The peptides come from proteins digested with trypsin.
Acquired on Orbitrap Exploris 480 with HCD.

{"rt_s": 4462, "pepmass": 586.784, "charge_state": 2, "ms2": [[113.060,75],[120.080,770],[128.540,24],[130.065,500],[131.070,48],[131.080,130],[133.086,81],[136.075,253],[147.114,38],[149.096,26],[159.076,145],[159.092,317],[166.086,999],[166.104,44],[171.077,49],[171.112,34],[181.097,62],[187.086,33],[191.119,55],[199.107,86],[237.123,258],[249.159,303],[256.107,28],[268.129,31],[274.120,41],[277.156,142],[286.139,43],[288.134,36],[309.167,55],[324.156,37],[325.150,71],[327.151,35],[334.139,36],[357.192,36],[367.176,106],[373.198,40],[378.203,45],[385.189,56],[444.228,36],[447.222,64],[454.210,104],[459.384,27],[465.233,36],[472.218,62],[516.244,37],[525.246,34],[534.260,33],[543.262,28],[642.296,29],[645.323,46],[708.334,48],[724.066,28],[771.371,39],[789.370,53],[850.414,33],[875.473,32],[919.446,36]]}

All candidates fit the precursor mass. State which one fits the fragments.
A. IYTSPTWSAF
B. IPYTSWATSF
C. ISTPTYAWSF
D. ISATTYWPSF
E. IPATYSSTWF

A (IYTSPTWSAF). Matched b and y fragment ions: 7 for A, 1 for B, 1 for C, 1 for D and 1 for E.

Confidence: very strong
Fragment annotation: 166.086 is y1, 120.080 is F immonium, 159.092 is W immonium, 249.159 is a2, 237.123 is y2, 136.075 is Y immonium, 159.076 is SA internal, 277.156 is b2, 131.080 is SA-CO internal, 367.176 is PTW-H2O internal, 199.107 is PT internal, 447.222 is b4-H2O, 181.097 is PT-H2O internal, 472.218 is SPTW internal, 385.189 is PTW internal, 708.334 is y6, 645.323 is b6-H2O, 378.203 is b3, 286.139 is TSP internal, 274.120 is WS internal, 324.156 is y3, 288.134 is TW internal, 465.233 is b4, 171.112 is PT-CO internal, 268.129 is TSP-H2O internal, 256.107 is WS-H2O internal